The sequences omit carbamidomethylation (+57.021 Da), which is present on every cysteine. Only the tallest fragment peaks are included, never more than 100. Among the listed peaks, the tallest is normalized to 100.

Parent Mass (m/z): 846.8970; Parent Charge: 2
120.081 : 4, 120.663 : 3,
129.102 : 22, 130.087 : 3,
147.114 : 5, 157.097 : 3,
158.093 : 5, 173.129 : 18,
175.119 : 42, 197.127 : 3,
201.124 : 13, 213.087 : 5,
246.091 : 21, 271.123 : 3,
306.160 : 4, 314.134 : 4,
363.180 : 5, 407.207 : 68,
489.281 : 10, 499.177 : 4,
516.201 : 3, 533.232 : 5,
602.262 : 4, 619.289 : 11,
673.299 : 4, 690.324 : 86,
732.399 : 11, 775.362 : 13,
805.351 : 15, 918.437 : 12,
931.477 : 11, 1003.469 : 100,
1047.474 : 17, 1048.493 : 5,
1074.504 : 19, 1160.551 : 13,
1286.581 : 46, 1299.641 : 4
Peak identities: 175.119 -> y1+ +R; 306.160 -> y2+ +M; 407.207 -> y3+ +T; 619.289 -> y5+ +PD; 690.324 -> y6+ +A; 805.351 -> y7+ +D; 918.437 -> y8+ +L; 1047.474 -> y9+ +E; 1160.551 -> y10+ +L; 246.091 -> b2+ +MN; 533.232 -> b4+ +MR; 775.362 -> b6+ +LE; 1003.469 -> b8+ +LD; 1074.504 -> b9+ +A; 1286.581 -> b11+ +PD; 158.093 -> y1-NH3+; 602.262 -> y5-NH3+; 673.299 -> y6-NH3+; 1299.641 -> y11-NH3+; 516.201 -> b4-NH3+; 213.087 -> int PD; 314.134 -> int PDT
Rank 1: MNMRLELDAPDTMR (near certain, 99%)
PTMs: none
Theoretical neutral mass: 1691.7793 Da
Matched intensity: 80%
Backbone bonds with an ion: 10 of 13
Measured neutral mass: 1691.779 Da
Residues whose order the peaks leave open: M1-N2, M3-R4, P10-D11

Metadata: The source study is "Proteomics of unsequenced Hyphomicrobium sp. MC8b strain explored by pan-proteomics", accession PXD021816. The sample material stems from Hyphomicrobium sp. MC8b. Sample conditions: strain: MC8b; material: cells; medium: mineral minimal medium; time: exponential phase; genome: PRJEB40967. The proteins had been digested by trypsin. Run on Q Exactive HF.